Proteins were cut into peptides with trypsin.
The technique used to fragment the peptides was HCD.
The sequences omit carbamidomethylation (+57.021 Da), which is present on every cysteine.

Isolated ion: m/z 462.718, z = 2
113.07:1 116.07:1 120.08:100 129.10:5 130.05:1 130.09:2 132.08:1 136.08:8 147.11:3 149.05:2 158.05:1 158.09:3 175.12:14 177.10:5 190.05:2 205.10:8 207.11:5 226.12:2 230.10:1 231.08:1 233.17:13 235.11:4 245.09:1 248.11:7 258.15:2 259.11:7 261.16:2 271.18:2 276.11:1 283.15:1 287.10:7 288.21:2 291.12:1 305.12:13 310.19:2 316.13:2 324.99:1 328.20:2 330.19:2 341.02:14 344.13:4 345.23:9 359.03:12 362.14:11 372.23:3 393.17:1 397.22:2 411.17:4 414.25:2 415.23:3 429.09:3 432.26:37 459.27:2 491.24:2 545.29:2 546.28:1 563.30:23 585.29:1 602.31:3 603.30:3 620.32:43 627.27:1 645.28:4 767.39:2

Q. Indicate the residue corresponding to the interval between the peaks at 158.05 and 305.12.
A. Difference 147.07, in line with phenylalanine (F) (residue mass 147.07).

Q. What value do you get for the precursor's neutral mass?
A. It comes to 923.421 Da, via (m/z − 1.00728) × 2.

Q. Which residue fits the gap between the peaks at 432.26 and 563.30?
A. A residue mass of 131.04, that of methionine (M), matches the observed gap of 131.04.

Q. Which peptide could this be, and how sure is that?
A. [+42.0106]-DFGMSGLR (prob. 99%)

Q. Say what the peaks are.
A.
120.08 immonium F
130.05 a1
158.05 b1
158.09 y1-17
175.12 y1
177.10 FG-28 internal
205.10 FG internal
258.15 SGL internal
271.18 y2-17
276.11 GMS internal
287.10 b2-18
288.21 y2
305.12 b2
328.20 y3-17
344.13 b3-18
345.23 y3
362.14 b3
414.25 y4-18
415.23 y4-17
432.26 y4
545.29 y5-18
563.30 y5
602.31 y6-18
603.30 y6-17
620.32 y6
767.39 y7

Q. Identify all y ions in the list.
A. y1, y2, y3, y4, y5, y6 and y7.

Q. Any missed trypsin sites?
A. None were missed.

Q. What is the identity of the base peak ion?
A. You are looking at immonium F at m/z 120.08, which corresponds to the immonium ion of phenylalanine.